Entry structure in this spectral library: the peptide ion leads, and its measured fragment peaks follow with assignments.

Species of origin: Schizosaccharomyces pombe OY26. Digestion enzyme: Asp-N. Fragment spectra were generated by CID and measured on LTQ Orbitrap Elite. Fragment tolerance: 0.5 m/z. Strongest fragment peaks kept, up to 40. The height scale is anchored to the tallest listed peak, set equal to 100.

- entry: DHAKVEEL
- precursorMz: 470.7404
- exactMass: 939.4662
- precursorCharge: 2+
192.1 ... 16% | 197.2 ... 14% |
225.1 ... 15% [a2] | 235.1 ... 15% [b2-H2O] |
236.1 ... 16% | 243.1 ... 34% [y2-H2O] |
253.1 ... 85% [b2] | 306.2 ... 17% [b3-H2O] |
324.2 ... 26% [b3] | 332.7 ... 36% |
366.2 ... 15% | 378.3 ... 17% |
382.5 ... 21% | 387.8 ... 17% |
391.5 ... 21% | 396.3 ... 46% |
405.3 ... 51% [b7++] | 413.1 ... 26% |
413.9 ... 100% | 430.3 ... 13% |
431.5 ... 14% | 432.7 ... 16% |
439.0 ... 34% | 442.0 ... 18% |
444.2 ... 25% | 510.7 ... 17% |
514.4 ... 16% | 523.1 ... 19% |
533.4 ... 23% [b5-H2O] | 545.4 ... 15% |
551.4 ... 16% [b5] | 563.3 ... 22% |
572.3 ... 25% | 612.4 ... 30% |
617.4 ... 28% [y5] | 662.4 ... 33% [b6-H2O] |
680.4 ... 32% [b6] | 688.5 ... 98% [y6] |
689.5 ... 24% [y6 isotope] | 809.4 ... 25% [b7]
Match probability: 99%

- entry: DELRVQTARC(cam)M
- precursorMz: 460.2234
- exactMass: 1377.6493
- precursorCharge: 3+
181.0 ... 5% | 217.0 ... 11% [a2] |
245.0 ... 12% [b2] | 251.1 ... 7% |
279.1 ... 7% | 315.8 ... 3% |
371.3 ... 3% [b6++] | 398.8 ... 4% |
404.2 ... 3% | 410.3 ... 4% |
413.0 ... 3% | 421.9 ... 7% |
424.2 ... 3% | 425.2 ... 3% |
428.6 ... 5% | 433.4 ... 4% |
434.4 ... 4% | 466.1 ... 3% [y3] |
494.2 ... 5% | 497.3 ... 8% |
502.3 ... 6% | 503.1 ... 4% |
511.4 ... 17% [y8++] | 512.8 ... 4% |
514.2 ... 3% [b4] | 515.6 ... 11% |
518.6 ... 10% | 535.9 ... 4% |
537.3 ... 5% [y4] | 542.5 ... 3% |
549.9 ... 3% | 550.6 ... 6% |
554.7 ... 11% | 559.3 ... 40% [y9-H2O++ or y9-NH3++] |
561.5 ... 3% | 564.6 ... 3% |
567.9 ... 100% [y9++] | 577.7 ... 7% |
583.8 ... 9% | 638.2 ... 9% [y5]
Match probability: 99%